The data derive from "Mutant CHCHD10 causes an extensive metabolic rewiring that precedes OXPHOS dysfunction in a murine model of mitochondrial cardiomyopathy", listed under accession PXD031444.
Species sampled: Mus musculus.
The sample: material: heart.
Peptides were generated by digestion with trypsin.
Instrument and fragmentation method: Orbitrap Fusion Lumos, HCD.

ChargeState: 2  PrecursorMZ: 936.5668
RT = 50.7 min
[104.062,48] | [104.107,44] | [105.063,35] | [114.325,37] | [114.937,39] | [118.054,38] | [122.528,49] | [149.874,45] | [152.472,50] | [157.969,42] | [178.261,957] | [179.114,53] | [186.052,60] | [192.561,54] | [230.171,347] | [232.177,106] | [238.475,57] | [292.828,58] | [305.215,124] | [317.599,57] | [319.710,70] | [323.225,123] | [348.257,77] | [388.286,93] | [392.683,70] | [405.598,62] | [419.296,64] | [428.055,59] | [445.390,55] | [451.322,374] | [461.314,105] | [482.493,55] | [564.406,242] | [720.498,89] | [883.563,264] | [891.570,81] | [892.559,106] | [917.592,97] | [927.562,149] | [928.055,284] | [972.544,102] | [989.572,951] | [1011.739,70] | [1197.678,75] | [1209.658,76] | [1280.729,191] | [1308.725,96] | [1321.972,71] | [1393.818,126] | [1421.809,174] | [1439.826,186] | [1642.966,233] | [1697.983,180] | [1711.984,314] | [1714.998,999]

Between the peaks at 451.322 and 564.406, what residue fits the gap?
Subtraction gives 113.084, which matches the residue mass of leucine or isoleucine (L/I) (113.084).

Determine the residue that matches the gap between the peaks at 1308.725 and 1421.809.
The match is leucine or isoleucine (L/I): gap 113.084, residue mass 113.084.

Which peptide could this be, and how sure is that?
  [+304.2071]-RTIAQDYGVLK[+304.2071] [99%]

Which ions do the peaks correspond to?
y1 = 451.322 | y2 = 564.406 | y4 = 720.498 | y5 = 883.563 | y8 = 1197.678 | b1 = 461.314 | b6 = 989.572 | b8 = 1209.658 | b9 = 1308.725 | b10 = 1421.809 | b6-NH3 = 972.544 | a9 = 1280.729 | a10 = 1393.818 | p-H2O^2+ = 927.562 | p-NH3^2+ = 928.055 | tag ion = 305.215